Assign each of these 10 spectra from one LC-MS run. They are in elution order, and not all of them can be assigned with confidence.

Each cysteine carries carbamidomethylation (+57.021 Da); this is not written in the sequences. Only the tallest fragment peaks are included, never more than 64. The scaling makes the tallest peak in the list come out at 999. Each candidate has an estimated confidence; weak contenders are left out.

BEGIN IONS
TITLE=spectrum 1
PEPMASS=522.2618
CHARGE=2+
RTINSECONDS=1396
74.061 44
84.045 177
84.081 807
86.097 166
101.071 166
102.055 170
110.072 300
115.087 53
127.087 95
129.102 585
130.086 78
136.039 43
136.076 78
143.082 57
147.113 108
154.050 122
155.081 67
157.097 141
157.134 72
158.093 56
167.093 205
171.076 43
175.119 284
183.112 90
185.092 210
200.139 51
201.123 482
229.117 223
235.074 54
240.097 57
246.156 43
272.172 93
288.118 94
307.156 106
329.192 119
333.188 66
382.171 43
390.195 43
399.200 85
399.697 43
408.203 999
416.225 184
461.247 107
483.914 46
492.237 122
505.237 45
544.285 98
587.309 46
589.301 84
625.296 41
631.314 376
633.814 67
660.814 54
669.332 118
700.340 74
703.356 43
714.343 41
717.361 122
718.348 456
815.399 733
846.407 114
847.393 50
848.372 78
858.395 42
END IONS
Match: VEPSSQSPGR [95%]
PTMs: none
Calculated monoisotopic mass: 1042.5043 Da
Bonds covered: 7 of 9
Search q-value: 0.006
Species: Mus musculus
Assigned peaks: {"175.119": "y1", "329.192": "y3", "416.225": "y4", "544.285": "y5", "631.314": "y6", "718.348": "y7", "815.399": "y8", "408.203": "y8^2+", "229.117": "b2", "158.093": "y1-17", "399.200": "y4-17", "307.156": "y6-18^2+", "700.340": "y7-18", "201.123": "a2", "127.087": "internal PG-28", "155.081": "internal PG", "157.097": "internal PS-28", "185.092": "internal PS", "84.045": "imm E-18", "101.071": "imm Q", "102.055": "imm E"}

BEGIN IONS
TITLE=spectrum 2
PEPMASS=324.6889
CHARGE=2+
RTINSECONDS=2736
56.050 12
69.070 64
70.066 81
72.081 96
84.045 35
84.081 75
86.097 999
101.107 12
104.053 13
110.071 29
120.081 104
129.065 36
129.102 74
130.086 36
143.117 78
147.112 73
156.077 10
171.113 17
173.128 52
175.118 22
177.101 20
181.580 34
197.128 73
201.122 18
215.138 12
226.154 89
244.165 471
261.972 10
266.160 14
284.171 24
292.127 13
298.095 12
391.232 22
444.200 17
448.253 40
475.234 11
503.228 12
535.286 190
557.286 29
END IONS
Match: no peptide assigned

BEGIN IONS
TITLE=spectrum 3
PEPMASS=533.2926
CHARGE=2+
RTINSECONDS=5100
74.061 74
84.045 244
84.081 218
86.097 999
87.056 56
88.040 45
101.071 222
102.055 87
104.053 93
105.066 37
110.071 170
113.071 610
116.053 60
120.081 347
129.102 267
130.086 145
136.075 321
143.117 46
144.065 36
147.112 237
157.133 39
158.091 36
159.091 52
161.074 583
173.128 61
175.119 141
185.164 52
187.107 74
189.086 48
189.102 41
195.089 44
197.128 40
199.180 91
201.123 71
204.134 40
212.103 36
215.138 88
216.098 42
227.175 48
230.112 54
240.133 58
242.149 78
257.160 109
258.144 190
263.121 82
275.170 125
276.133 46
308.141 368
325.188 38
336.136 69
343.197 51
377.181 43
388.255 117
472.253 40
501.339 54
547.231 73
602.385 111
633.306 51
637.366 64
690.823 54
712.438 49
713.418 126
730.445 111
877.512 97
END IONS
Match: none found

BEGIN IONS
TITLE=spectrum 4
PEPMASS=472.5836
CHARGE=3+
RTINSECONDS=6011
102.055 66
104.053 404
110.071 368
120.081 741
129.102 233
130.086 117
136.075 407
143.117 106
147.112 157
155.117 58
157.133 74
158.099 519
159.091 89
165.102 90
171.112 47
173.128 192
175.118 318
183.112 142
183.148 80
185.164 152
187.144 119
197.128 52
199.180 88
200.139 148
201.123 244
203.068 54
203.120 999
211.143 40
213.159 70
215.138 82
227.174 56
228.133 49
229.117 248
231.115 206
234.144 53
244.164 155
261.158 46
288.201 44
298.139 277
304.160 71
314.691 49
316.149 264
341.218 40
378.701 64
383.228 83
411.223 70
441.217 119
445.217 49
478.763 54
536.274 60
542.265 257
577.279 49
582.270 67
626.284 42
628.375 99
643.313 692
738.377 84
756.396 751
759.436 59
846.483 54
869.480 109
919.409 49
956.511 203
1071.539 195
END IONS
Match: MVLDSILTTHER at M+1 [90%]
PTMs: none
Calculated monoisotopic mass: 1413.7286 Da
Bonds covered: 10 of 11
Assigned peaks: {"175.118": "y1", "304.160": "y2", "441.217": "y3", "542.265": "y4", "643.313": "y5", "756.396": "y6", "378.701": "y6^2+", "869.480": "y7", "956.511": "y8", "478.763": "y8^2+", "1071.539": "y9", "536.274": "y9^2+", "231.115": "b2", "626.284": "y5-17", "203.120": "a2", "173.128": "internal SI-28", "183.112": "internal SI-18", "185.164": "internal VL-28", "187.144": "internal LT-28", "197.128": "internal LT-18", "199.180": "internal IL-28", "201.123": "internal SI", "213.159": "internal VL", "215.138": "internal LT", "227.174": "internal IL", "229.117": "internal LD", "298.139": "internal LDS-18", "316.149": "internal LDS", "102.055": "imm E", "104.053": "imm M", "110.071": "imm H"}

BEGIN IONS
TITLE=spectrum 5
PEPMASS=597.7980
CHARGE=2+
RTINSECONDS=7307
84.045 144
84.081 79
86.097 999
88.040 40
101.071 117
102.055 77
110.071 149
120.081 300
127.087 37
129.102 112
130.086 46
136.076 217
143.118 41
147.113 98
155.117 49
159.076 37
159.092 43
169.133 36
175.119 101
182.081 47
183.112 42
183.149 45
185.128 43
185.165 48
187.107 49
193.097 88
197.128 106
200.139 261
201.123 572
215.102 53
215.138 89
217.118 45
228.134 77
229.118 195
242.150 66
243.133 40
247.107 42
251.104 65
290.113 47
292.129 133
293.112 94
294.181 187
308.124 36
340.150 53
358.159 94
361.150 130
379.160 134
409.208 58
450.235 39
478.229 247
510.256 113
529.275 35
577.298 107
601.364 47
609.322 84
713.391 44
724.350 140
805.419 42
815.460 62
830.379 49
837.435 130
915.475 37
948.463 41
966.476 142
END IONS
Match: none found

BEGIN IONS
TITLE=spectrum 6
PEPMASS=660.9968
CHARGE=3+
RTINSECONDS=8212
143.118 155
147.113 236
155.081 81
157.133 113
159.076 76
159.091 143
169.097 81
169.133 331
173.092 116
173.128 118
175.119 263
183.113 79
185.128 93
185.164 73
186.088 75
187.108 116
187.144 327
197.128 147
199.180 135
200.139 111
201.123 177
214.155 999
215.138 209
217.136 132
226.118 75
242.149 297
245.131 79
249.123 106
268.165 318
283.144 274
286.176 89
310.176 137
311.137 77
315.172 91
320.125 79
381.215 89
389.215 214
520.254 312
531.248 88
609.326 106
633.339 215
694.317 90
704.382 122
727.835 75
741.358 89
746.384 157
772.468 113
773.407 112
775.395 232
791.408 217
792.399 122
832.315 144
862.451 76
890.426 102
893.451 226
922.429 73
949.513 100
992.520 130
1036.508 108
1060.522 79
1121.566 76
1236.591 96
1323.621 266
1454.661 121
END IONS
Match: unknown
A peptide near this m/z would explain some peaks: YFDSFGDLSSASAIMGNAK (3+), giving y1 147.113, b2 311.137, y4 389.215, y5 520.254, y6 633.339, y8 791.408, b7 832.315, y9 862.451, y11 1036.508

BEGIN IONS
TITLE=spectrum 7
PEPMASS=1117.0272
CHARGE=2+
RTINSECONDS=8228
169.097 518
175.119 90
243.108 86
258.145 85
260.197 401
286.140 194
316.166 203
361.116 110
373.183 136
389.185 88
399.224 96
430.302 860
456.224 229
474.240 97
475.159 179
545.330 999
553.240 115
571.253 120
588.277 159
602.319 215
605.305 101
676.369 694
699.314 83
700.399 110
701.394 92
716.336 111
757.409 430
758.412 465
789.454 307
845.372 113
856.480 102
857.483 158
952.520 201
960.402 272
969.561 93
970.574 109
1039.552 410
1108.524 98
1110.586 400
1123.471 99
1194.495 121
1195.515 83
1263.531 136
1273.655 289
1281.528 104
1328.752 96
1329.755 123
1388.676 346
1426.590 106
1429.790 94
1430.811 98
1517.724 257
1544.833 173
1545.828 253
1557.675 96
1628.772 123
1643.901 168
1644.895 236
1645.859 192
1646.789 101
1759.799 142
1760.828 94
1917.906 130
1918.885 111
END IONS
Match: unidentified

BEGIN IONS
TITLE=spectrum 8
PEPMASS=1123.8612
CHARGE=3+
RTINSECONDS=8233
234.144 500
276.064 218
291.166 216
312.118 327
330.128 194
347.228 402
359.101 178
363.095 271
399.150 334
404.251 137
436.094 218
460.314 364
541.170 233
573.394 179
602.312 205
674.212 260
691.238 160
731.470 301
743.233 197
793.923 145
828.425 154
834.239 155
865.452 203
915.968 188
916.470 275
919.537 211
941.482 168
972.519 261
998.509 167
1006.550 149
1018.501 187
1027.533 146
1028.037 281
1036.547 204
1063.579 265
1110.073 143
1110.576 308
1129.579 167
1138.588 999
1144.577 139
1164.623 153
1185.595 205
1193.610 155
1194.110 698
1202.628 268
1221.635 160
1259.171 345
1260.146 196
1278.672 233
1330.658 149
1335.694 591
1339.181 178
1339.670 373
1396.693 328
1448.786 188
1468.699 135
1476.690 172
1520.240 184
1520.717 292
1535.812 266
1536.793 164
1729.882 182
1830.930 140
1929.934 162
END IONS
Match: unknown

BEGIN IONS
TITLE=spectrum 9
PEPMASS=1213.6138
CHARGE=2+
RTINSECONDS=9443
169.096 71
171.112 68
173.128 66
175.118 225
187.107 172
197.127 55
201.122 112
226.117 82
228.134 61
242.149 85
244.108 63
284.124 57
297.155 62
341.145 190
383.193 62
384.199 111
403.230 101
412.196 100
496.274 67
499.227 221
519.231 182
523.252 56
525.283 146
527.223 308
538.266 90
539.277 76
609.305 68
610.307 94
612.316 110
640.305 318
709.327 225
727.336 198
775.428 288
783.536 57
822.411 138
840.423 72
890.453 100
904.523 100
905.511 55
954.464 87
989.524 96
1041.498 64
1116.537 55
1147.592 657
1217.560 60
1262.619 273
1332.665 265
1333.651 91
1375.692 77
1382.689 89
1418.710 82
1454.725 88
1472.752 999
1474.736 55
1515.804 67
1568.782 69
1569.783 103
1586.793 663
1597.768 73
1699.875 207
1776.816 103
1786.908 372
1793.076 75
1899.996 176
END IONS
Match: unidentified

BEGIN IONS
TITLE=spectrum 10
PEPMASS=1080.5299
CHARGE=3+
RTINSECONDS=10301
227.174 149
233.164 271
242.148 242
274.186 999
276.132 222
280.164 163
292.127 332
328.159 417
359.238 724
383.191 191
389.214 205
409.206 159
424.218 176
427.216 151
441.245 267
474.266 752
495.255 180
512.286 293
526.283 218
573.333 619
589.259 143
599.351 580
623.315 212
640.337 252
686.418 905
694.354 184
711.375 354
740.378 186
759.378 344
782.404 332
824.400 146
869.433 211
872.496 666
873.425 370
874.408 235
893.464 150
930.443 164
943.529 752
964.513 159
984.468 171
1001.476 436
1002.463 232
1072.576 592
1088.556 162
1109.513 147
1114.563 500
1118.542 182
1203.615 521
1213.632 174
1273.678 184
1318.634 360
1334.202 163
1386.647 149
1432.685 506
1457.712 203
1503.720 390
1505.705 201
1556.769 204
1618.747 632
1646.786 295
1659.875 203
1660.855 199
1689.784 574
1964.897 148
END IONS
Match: unknown

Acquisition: The sample under study is from Mus musculus. Recorded for this sample: genotype: wild type. enzyme=trypsin. Spectra were acquired by HCD fragmentation; the instrument was Q Exactive Plus.